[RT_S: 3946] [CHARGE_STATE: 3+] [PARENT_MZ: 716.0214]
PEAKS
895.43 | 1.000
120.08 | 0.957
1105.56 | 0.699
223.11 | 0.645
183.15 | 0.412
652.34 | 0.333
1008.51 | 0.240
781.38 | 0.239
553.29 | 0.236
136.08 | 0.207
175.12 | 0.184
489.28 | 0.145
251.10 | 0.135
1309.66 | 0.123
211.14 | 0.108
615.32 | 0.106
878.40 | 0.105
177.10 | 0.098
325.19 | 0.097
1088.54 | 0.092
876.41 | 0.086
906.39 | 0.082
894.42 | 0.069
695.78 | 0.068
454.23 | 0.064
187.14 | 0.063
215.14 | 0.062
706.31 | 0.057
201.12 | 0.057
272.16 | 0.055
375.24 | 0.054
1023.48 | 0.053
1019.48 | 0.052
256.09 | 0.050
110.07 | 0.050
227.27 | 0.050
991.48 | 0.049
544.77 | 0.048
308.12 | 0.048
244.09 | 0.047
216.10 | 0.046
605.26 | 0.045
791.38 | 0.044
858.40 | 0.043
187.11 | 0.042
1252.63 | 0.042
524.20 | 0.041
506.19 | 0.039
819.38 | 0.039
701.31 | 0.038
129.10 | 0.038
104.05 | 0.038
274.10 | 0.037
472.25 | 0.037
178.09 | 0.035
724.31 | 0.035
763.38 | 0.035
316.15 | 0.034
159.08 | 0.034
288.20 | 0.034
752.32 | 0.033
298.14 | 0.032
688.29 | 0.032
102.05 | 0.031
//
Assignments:
895.43: y7
120.08: immonium F
1105.56: y9
223.11: a2
183.15: int PI-CO
652.34: y5
1008.51: y8
781.38: y6
553.29: y9²⁺
136.08: immonium Y
175.12: y1
489.28: y4
251.10: b2
1309.66: y11
211.14: int PI
878.40: y7-NH3
325.19: int PIN
1088.54: y9-NH3
876.41: b9-H2O
894.42: b9
454.23: int PINE
187.14: int TL-CO
215.14: int TL
706.31: b7-H2O
201.12: int VT
272.16: int TLG
375.24: y3
1023.48: b10-H2O
256.09: int GTD-H2O
991.48: y8-NH3
544.77: y9-NH3²⁺
308.12: b3
244.09: int NE
216.10: int NE-CO
605.26: b6-H2O
1252.63: y10
524.20: b5
506.19: b5-H2O
819.38: b8-H2O
274.10: int GTD
472.25: y4-NH3
724.31: b7
316.15: int TDV
159.08: int GT
288.20: y2
298.14: int TDV-H2O
102.05: immonium E
Best candidate: SYGTDVTLGFPINEYNSLR
ID confidence: 99%
Mods: none; Error: +2.1 ppm; Intensity explained: 89%; Bonds covered: 15 of 18; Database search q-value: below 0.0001; Precursor neutral mass: 2145.042 Da; Residues whose order the peaks leave open: S1-Y2, T4-D5, V6-T7

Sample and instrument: Protease: trypsin. MS/MS fragmentation: HCD.